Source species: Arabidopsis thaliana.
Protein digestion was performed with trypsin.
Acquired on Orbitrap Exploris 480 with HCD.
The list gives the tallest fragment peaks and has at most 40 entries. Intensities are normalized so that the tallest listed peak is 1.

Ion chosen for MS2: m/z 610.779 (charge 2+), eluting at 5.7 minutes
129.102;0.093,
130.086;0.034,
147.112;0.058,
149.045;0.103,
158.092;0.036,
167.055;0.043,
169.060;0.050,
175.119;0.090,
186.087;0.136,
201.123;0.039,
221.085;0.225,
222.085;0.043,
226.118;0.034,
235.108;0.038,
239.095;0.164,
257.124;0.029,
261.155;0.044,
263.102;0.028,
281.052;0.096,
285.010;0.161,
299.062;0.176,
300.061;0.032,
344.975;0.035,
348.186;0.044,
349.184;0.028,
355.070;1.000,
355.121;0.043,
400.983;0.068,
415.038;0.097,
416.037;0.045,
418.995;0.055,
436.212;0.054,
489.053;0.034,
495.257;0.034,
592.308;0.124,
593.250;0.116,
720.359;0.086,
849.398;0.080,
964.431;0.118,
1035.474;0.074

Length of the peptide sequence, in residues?
It contains 12 residues.

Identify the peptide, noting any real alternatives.
ANADEQGVSSSR
Match confidence: 99%

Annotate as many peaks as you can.
- 158.092: a2
- 169.060: b2-NH3
- 175.119: y1
- 186.087: b2
- 257.124: b3
- 349.184: y3
- 355.121: b4-NH3
- 436.212: y4
- 592.308: y6
- 720.359: y7
- 849.398: y8
- 964.431: y9
- 1035.474: y10